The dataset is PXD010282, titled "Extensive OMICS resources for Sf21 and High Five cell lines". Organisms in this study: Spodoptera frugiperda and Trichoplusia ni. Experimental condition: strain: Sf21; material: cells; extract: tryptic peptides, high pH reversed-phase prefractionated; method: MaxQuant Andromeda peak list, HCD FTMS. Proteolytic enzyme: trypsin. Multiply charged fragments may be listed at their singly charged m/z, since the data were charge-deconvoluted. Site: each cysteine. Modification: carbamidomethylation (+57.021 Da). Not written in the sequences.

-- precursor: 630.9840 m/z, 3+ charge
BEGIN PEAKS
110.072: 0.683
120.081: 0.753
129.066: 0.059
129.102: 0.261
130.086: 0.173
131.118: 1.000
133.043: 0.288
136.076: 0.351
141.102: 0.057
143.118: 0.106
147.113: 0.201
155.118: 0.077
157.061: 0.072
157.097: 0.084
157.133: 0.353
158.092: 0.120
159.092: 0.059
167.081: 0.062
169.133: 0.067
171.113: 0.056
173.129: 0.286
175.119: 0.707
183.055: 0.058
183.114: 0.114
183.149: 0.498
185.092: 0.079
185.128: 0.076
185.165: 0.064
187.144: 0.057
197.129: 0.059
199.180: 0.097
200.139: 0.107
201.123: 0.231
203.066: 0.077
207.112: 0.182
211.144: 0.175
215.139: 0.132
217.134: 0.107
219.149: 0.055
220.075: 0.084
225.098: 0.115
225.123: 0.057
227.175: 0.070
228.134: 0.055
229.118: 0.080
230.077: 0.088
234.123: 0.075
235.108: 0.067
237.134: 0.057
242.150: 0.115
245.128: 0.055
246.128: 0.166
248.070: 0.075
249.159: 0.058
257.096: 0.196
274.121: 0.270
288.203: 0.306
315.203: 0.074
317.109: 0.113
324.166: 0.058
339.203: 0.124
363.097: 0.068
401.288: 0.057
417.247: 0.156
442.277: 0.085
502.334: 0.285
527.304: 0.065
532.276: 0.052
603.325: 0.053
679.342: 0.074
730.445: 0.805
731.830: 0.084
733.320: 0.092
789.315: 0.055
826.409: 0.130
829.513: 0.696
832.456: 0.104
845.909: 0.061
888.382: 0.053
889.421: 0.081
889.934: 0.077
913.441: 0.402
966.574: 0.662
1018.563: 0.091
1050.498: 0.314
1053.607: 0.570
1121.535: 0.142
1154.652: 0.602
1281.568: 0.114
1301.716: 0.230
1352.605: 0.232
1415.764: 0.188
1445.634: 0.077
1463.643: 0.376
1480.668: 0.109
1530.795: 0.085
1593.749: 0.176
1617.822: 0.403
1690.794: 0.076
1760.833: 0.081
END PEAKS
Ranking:
  LCSDNFTSHVVETLLR (99%)
Modifications: only the fixed ones
Precursor error: -0.2 ppm
Matched intensity: 52%
Measured neutral mass: 1889.930 Da
Order not fixed by the main ion series: V11-E12
Ion assignments: 175.119 = y1, 288.203 = y2, 401.288 = y3, 502.334 = y4, 730.445 = y6, 829.513 = y7, 966.574 = y8, 1053.607 = y9, 527.304 = y9(2+), 1154.652 = y10, 1301.716 = y11, 1415.764 = y12, 1530.795 = y13, 1617.822 = y14, 889.421 = y15(2+), 274.121 = b2, 158.092 = y1-NH3, 1760.833 = y15-NH3, 246.128 = a2, 187.144 = internal TL-CO, 197.129 = internal TL-H2O, 199.180 = internal LL-CO, 201.123 = internal VE-CO, 203.066 = internal SD, 215.139 = internal TL, 220.075 = internal CS-CO, 225.098 = internal SH, 227.175 = internal LL, 229.118 = internal VE, 230.077 = internal DN, 237.134 = internal HV, 248.070 = internal CS, 317.109 = internal SDN, 324.166 = internal SHV, 363.097 = internal CSD, 110.072 = H immonium, 120.081 = F immonium, 133.043 = C(cam) immonium